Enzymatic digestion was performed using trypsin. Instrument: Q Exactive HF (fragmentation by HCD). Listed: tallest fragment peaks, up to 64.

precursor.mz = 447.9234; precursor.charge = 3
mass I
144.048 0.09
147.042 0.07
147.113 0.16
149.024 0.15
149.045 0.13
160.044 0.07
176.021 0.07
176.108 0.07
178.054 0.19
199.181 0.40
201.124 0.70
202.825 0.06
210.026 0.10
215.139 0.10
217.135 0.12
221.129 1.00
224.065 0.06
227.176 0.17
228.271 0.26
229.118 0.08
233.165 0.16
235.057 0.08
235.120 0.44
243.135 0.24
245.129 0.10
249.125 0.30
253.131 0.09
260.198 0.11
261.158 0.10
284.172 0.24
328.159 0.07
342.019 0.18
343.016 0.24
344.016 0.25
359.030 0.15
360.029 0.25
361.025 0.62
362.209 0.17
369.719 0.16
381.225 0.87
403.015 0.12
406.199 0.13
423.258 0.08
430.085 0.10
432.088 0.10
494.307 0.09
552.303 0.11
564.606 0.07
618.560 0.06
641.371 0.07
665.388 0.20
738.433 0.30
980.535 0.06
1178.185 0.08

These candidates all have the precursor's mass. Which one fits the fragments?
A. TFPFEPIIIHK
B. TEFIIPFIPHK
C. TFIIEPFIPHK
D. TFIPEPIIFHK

Chosen: C (TFIIEPFIPHK). Series b and y, matched ions: 3 for A, 7 for B, 9 for C and 4 for D.

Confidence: 99%
Peak identities: 221.129 is a(2); 381.225 is y(3); 249.125 is b(2); 738.433 is y(6); 284.172 is y(2); 362.209 is b(3); 369.719 is y(6)++; 147.113 is y(1); 494.307 is y(4); 641.371 is y(5)